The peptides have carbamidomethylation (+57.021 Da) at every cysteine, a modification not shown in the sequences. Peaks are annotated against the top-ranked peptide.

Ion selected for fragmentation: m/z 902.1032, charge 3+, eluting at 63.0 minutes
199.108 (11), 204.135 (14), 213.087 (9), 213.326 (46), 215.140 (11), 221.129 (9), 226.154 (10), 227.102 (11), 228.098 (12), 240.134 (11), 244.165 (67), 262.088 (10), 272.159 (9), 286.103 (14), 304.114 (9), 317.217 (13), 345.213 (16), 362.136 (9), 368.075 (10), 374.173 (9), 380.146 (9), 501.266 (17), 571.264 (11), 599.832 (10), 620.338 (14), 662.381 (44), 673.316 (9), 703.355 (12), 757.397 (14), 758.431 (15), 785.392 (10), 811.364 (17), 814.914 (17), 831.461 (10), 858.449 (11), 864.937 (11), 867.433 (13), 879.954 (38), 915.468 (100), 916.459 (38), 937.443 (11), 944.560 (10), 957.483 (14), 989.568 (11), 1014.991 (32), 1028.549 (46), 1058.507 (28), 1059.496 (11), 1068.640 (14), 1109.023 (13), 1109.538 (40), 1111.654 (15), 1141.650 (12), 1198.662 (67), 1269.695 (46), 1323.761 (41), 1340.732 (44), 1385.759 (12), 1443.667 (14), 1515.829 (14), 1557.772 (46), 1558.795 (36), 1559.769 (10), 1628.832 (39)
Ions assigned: y2 +PK (244.17) | y3 +T (345.21) | y5 +QF (620.34) | y6 +H (757.40) | y7 +T (858.45) | y8 +G (915.47) | y9 +L (1028.55) | y10 +L (1141.65) | y11 +G (1198.66) | y11++ (599.83) | y12 +A (1269.70) | y13 +A (1340.73) | y15 +GC (1557.77) | y16 +A (1628.83) | y16++ (814.91) | y19++ +GEV (957.48) | y20++ +N[Deamidated] (1014.99) | y21++ +S (1058.51) | y22++ +T (1109.02) | b3 +LAS (272.16) | y2-H2O (226.15) | b6-H2O (571.26) | int TP (199.11) | int SSE-H2O (286.10) | int SSE (304.11)
Call: LASSETSN[Deamidated]GEVAGCAAGLLGTHQFTPK
Confidence in the match: 98%
Modifications: deamidation on N8; Elemental formula: C114H182N32O42S; Theoretical neutral mass: 2703.2810 Da; Cleavages seen: 18 of 26; Protein match: Dipeptidyl peptidase 3 (DPMN_086530, A0A9D4QVA4); Residues: 236-262; Organism: Dreissena polymorpha

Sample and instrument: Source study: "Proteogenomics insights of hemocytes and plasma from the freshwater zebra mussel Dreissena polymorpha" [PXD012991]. Organism(s): Dreissena polymorpha. Enzyme: trypsin. Which instrument? Q Exactive.